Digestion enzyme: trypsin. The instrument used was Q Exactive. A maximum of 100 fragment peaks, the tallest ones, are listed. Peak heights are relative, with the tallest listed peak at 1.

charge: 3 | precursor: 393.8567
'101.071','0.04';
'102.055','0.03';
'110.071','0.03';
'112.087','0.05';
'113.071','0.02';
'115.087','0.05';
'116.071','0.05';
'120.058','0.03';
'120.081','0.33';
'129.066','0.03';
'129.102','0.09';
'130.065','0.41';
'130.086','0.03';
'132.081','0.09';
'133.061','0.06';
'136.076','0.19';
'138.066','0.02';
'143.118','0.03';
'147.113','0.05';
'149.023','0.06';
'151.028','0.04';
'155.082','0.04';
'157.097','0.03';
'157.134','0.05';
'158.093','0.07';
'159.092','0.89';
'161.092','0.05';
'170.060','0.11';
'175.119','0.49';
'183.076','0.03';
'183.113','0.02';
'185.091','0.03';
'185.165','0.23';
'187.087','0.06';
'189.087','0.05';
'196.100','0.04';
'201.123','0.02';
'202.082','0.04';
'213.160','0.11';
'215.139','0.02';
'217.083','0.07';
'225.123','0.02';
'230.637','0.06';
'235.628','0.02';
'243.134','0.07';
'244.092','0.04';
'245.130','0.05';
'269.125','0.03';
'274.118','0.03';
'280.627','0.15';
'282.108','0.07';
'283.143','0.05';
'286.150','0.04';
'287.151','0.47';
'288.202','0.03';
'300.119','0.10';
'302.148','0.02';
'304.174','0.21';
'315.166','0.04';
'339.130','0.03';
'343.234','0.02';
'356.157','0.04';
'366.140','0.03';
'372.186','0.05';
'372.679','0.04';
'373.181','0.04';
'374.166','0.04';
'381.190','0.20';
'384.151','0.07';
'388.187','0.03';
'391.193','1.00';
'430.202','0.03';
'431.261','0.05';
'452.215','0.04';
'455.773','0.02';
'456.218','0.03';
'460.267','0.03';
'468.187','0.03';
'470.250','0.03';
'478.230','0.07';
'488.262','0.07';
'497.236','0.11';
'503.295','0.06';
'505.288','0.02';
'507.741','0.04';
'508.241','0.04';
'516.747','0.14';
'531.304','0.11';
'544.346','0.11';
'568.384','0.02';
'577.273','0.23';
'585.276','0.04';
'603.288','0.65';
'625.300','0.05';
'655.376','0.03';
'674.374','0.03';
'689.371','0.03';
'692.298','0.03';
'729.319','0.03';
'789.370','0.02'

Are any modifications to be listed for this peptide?
None.

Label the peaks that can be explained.
175.12 y1 +R, 391.19 y3 +SE, 196.10 y3(2+), 577.27 y4 +W, 692.30 y5 +D, 516.75 y8(2+) +RPS, 304.17 b2 +FR, 488.26 b4 +PS, 603.29 b5 +D, 302.15 b5(2+), 789.37 b6 +W, 158.09 y1-17, 286.15 y2-18, 373.18 y3-18, 374.17 y3-17, 280.63 y4-17(2+), 507.74 y8-18(2+), 287.15 b2-17, 470.25 b4-18, 235.63 b4-18(2+), 585.28 b5-18, 460.27 a4, 157.10 PS-28 internal, 185.09 PS internal, 189.09 SE-28 internal, 217.08 SE internal, 274.12 WS internal, 282.11 PSD-18 internal, 300.12 PSD internal, 456.22 RPSD internal, 102.06 Imm-E, 112.09 Imm-R-17, 120.08 Imm-F, 159.09 Imm-W, 508.24 y8-18(2+) isotope

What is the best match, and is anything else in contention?
FRPSDWSER (almost certain, 99%)

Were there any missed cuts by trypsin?
Count: 0.